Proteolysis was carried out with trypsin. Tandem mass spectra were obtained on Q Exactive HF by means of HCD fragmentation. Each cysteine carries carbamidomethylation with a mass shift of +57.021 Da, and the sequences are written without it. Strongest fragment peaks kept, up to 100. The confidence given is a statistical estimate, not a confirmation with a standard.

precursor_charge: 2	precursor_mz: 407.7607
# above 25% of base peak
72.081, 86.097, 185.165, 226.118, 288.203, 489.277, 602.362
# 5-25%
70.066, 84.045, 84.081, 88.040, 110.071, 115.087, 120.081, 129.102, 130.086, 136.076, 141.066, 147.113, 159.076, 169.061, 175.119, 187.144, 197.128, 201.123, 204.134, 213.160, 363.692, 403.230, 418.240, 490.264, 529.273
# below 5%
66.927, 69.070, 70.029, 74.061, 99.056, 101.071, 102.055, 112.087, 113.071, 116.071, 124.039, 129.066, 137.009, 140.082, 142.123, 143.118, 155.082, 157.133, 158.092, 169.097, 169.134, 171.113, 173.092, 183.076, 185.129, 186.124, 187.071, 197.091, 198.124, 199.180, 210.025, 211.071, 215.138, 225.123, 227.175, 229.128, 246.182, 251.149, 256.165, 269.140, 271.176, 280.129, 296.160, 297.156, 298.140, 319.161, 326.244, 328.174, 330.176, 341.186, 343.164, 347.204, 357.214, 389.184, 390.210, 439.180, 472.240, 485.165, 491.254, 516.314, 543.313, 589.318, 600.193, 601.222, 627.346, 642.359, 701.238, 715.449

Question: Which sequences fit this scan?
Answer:
1) VILAATAR: 99%

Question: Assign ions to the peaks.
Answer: Imm-V at 72.081, Imm-T at 74.061, Imm-L/I at 86.097, Imm-R-NH3 at 112.087, internal-AT-H2O at 155.082, internal-LA-CO at 157.133, y(1)-NH3 at 158.092, internal-AT at 173.092, y(1) at 175.119, internal-LA at 185.129, a(2) at 185.165, internal-IL-CO at 199.180, b(2) at 213.160, internal-IL at 227.175, y(2)-NH3 at 229.128, internal-LAA at 256.165, b(3) at 326.244, y(3)-NH3 at 330.176, y(3) at 347.204, internal-LAAT at 357.214, y(4) at 418.240, y(5) at 489.277, y(6) at 602.362, y(7) at 715.449

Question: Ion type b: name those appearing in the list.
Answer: b2 and b3.

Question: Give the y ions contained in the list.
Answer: y1, y3, y4, y5, y6 and y7.

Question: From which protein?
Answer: DNA gyrase subunit B (gyrB, D8DUA6), residues 389 to 396.